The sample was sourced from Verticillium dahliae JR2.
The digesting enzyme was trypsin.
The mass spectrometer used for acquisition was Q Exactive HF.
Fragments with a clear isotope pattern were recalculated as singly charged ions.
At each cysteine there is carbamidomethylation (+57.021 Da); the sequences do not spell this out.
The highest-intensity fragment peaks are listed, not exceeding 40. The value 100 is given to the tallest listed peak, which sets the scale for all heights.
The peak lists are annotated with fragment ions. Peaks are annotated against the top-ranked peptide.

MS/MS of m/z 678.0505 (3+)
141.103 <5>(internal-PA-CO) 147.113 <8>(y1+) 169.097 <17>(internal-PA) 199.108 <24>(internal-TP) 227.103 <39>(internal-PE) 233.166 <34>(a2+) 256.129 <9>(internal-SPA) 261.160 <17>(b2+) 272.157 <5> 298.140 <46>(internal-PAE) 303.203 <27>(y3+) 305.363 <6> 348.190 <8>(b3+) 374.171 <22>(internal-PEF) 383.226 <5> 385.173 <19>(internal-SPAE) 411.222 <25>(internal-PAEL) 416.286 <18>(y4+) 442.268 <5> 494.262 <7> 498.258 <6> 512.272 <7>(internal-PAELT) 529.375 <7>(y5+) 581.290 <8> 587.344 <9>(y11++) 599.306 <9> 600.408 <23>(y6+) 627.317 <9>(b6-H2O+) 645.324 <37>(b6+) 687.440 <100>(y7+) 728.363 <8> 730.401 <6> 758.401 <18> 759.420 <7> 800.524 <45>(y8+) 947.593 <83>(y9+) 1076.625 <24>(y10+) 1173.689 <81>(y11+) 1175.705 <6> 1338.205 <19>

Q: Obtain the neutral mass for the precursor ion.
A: In daltons, 2031.130, from (m/z − 1.00728) × 3.

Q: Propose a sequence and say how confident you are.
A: {"IFSPAELTPEFLSALLGVK": 0.99}

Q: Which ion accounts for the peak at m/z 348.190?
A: The peak at m/z 348.190 is the ion b3+, which here means the first 3 residues (IFS), charge 1+.

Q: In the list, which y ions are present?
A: y1, y3, y4, y5, y6, y7, y8, y9, y10 and y11.